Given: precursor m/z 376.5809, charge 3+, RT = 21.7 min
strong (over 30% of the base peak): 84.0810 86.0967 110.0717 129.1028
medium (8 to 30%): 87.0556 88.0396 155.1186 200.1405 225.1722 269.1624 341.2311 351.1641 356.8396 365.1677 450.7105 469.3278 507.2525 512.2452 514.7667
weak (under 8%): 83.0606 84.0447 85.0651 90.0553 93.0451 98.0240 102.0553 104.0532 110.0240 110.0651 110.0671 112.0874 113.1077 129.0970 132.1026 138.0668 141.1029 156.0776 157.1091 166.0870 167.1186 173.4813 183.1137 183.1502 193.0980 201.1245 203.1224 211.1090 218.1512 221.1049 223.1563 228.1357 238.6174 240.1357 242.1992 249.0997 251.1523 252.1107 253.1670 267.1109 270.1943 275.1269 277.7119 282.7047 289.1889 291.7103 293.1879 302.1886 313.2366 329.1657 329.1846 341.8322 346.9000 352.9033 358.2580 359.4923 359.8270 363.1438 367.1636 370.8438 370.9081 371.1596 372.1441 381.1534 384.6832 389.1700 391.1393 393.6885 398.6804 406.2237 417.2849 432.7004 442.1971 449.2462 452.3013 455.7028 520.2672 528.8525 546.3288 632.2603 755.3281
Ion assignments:
90.0553 y1 +A
218.1512 y2 +K
289.1889 y3 +A
417.2849 y4 +K
546.3288 y5 +E
270.1943 b2 +RI
341.2311 b3 +A
469.3278 b4 +K
291.7103 b5++ +L
200.1405 y2-H2O
201.1245 y2-NH3
253.1670 b2-NH3
452.3013 b4-NH3
282.7047 b5-H2O++
242.1992 a2
313.2366 a3
370.9081 precursor-NH3+++
84.0447 imm(E-H2O)
84.0810 imm(K-NH3)
86.0967 imm(L/I)
102.0553 imm(E)
112.0874 imm(R-NH3)
Peptide candidates:
1. RIAKLEKAKA: 95%
Modified residues: none
Elemental formula: C50H94N16O13
Monoisotopic mass: 1126.7186 Da
Mass error: +2.0 ppm
Explained intensity: 26%
Backbone bonds with an ion: 8 of 9
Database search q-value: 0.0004
Source protein: Large ribosomal subunit protein eL8 (RPL7A, P62424)
Residues: 249-258
Species: Homo sapiens
Residues the ladder does not order: R1-I2

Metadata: The specimen is from Homo sapiens. Conditions of this sample: run type: fraction series; strain: SK-N-MC expressing HLA-A*02:01; material: cells; health: Ewing sarcoma; treatment: interferon gamma; dose: 100 IU/mL; time: 24 h; extract: HLA class I peptides (bb7.2 immunoprecipitation); fraction: 10. The spectra come from peptides that were not subjected to protease digestion. Peptides were fragmented with HCD and the spectra were recorded on Orbitrap Fusion.